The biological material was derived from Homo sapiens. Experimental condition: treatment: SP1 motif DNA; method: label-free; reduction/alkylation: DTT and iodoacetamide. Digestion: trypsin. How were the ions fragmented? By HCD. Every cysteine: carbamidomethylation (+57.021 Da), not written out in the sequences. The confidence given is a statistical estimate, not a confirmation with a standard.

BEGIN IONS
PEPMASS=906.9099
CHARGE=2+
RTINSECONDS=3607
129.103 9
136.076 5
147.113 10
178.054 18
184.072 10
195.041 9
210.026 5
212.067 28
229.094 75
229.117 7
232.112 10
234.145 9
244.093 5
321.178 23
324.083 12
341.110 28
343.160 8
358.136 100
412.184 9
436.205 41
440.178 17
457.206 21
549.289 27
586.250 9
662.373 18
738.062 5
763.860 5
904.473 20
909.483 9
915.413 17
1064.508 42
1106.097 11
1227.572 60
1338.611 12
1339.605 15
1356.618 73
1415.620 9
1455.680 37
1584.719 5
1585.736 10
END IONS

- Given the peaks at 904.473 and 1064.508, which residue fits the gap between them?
  The two peaks differ by 160.035; this matches cysteine (C) with carbamidomethylation, residue mass 160.031.

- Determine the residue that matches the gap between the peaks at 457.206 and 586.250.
  The gap is 129.044, which matches glutamate (E), residue mass 129.043.

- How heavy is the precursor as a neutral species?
  Applying (m/z − 1.00728) × 2 yields 1811.805 Da.

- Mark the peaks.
  - y1 +K, 147.113
- y2 +S, 234.145
- y3 +S, 321.178
- y4 +D, 436.205
- y5 +L, 549.289
- y6 +L, 662.373
- y8 +NQ, 904.473
- y9 +C, 1064.508
- y10 +Y, 1227.572
- y11 +E, 1356.618
- y12 +V, 1455.680
- y13 +E, 1584.719
- b2 +NN, 229.094
- b3 +E, 358.136
- b4 +V, 457.206
- b5 +E, 586.250
- y1-H2O, 129.103
- y11-H2O, 1338.611
- b2-NH3, 212.067
- b3-NH3, 341.110
- b4-NH3, 440.178
- int EV, 229.117
- int NE, 244.093
- int NEV, 343.160
- Imm-Y, 136.076
- y11-H2O M+1, 1339.605

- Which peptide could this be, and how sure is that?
  NNEVEYCNQLLDSSK (prob. 0.99)